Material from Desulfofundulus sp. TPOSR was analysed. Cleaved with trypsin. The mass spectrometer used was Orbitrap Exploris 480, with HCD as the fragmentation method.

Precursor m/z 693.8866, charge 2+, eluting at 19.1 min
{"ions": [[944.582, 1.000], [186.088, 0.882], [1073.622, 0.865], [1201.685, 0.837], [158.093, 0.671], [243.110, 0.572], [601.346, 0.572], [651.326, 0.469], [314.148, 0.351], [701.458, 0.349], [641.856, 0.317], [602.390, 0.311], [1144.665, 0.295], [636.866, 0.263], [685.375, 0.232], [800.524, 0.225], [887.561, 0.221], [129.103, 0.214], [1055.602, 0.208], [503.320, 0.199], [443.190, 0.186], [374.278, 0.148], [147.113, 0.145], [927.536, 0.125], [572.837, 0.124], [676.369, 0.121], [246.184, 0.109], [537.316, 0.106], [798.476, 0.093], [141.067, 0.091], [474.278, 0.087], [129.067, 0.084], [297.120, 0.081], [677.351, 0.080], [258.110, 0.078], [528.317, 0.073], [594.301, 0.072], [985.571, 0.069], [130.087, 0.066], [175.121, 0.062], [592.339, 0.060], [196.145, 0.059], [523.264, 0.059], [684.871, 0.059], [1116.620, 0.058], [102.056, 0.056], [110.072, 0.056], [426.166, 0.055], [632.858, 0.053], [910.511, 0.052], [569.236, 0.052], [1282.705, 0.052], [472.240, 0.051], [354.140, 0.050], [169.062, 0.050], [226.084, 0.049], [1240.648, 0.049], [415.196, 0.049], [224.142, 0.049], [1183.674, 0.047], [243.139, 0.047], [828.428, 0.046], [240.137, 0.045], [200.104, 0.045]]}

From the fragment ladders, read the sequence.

A precursor at m/z 693.8866 with charge 2+ means a neutral mass of 1385.759 Da.

The y series goes from the C-terminus, and its starting value is water plus a proton (19.018):
y1 147.113: +128.095 = K
y2 246.184: +99.071 = V
y3 374.278: +128.094 = K
y4 503.320: +129.042 = E
y5 602.390: +99.070 = V
y6 701.458: +99.068 = V
y7 800.524: +99.066 = V
y8 887.561: +87.037 = S
y9 944.582: +57.021 = G
y10 1073.622: +129.040 = E
y11 1144.665: +71.043 = A
y12 1201.685: +57.020 = G
Going from the last y ion to the whole peptide (MH+): 185.08 = a gap that could be A + N, or G + Q

Starting from a proton (1.007), the b series reads from the N-terminus:
b2 186.088: +185.081 = a gap that could be A + N, or G + Q
b3 243.110: +57.022 = G
b4 314.148: +71.038 = A
b5 443.190: +129.042 = E
b ion 1240.648: +797.458 = a gap (residues unknown)
Difference between MH+ less water and the last b ion: 128.11 = K

Reading, N- to C-terminus: [185.081 Da]GAEGSVVVEKVK (unresolved stretches are given as masses).

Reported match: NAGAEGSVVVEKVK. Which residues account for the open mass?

- NA: calculated 185.080, observed 185.081
Peptide mass: 1385.751 Da (calculated).

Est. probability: 99%
Fragment assignments: imm E = 102.056; AG internal = 129.067; y1-H2O = 129.103; y1-NH3 = 130.087; y1 = 147.113; a2 = 158.093; b2-NH3 = 169.062; b2 = 186.088; AGA internal = 200.104; b3-NH3 = 226.084; b3 = 243.110; y2 = 246.184; GAE internal = 258.110; b4-NH3 = 297.120; b4 = 314.148; y3 = 374.278; a5 = 415.196; b5-NH3 = 426.166; b5 = 443.190; y4 = 503.320; y10-H2O^2+ = 528.317; y10^2+ = 537.316; b7-H2O = 569.236; y11^2+ = 572.837; y12-H2O^2+ = 592.339; y12^2+ = 601.346; y5 = 602.390; y13^2+ = 636.866; p-NH3^2+ = 685.375; y6 = 701.458; y7 = 800.524; y8 = 887.561; y9 = 944.582; y10 = 1073.622; y11 = 1144.665; y12-H2O = 1183.674; y12 = 1201.685; b13 = 1240.648